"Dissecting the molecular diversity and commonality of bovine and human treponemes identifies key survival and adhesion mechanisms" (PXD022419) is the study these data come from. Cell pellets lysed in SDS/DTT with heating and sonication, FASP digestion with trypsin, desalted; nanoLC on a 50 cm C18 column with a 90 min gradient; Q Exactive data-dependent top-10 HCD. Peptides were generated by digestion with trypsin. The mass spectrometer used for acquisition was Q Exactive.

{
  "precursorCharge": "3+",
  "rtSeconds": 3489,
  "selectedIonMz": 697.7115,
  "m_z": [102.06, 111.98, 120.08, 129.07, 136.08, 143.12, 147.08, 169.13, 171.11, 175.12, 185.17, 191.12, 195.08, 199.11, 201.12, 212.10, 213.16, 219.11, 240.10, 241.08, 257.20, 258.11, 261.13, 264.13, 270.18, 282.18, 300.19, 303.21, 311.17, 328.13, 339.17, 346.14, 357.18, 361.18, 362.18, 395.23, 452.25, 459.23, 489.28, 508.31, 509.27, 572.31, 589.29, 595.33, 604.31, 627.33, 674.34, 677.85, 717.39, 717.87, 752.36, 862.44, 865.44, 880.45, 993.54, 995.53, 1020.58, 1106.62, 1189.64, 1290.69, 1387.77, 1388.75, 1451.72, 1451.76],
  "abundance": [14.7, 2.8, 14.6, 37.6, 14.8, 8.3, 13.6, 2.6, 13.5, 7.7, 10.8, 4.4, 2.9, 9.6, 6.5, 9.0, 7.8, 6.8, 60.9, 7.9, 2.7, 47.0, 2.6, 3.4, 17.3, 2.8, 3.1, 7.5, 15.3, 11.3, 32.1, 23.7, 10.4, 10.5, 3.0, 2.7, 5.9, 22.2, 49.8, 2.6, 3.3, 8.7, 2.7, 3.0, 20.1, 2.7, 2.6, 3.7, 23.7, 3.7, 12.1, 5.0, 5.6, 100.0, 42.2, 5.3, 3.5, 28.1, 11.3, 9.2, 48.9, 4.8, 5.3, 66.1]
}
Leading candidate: EQVLGLPTM(ox)LIYIDGERK (very high, 99%)
Modified residues: oxidation on M9
Theoretical neutral mass: 2090.1082 Da
Share of listed intensity explained: 77%
Bonds covered: 11 of 17
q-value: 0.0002
From protein: Thioredoxin (trxA, S5ZZK6)
Position in protein: 67-84
Neutral mass: 2090.113 Da
Annotated peaks:
- y2 +RK, 303.21
- y4 +GE, 489.28
- y5 +D, 604.31
- y6 +I, 717.39
- y7 +Y, 880.45
- y8 +I, 993.54
- y9 +L, 1106.62
- y10(2+) +M(ox), 627.33
- y12 +PT, 1451.76
- b2 +EQ, 258.11
- b3 +V, 357.18
- y7-H2O, 862.44
- y10-CH4SO(2+), 595.33
- y12-CH4SO, 1387.77
- y12-NH3(2+), 717.87
- b2-H2O, 240.10
- b2-NH3, 241.08
- b3-H2O, 339.17
- b4-H2O, 452.25
- b5-H2O, 509.27
- a1, 102.06
- int. LG-CO, 143.12
- int. LG, 171.11
- int. VL-CO, 185.17
- int. PT, 199.11
- int. VL, 213.16
- int. M(ox)L, 261.13
- int. VLG, 270.18
- int. PTM(ox)-H2O, 328.13
- int. PTM(ox), 346.14
- int. TM(ox)L, 362.18
- int. LPTM(ox), 459.23
- int. PTM(ox)LI, 572.31
- imm(Y), 136.08